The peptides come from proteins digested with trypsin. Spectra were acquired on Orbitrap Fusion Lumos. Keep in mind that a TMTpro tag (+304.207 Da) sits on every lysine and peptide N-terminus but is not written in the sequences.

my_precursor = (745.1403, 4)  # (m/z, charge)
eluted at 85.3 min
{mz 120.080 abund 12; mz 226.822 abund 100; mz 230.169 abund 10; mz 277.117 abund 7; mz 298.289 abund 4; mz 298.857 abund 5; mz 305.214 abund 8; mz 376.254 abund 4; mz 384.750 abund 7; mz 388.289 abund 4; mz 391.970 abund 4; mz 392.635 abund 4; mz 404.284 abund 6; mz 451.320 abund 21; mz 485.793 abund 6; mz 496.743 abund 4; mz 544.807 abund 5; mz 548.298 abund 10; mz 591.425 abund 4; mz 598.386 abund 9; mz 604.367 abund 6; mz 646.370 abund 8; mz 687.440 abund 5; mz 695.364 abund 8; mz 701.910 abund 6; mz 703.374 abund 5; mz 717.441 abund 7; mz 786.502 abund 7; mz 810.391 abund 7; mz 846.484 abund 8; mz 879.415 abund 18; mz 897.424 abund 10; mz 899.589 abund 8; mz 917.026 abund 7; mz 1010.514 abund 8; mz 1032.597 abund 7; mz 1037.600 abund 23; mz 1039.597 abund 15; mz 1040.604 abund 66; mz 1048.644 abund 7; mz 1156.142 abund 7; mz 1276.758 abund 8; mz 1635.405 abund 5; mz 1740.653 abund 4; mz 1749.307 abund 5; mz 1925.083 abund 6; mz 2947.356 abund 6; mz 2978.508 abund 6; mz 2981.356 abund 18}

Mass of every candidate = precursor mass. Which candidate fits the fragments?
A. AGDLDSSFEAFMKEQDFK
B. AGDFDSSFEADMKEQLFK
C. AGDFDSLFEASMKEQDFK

AGDFDSLFEASMKEQDFK, labeled C.

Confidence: 99%
Peak labels:
immonium F	120.080
whole tag	305.214
b1	376.254
y1	451.320
b3	548.298
y2	598.386
b4	695.364
y6++	701.910
b5	810.391
b6-H2O	879.415
b6	897.424
b7	1010.514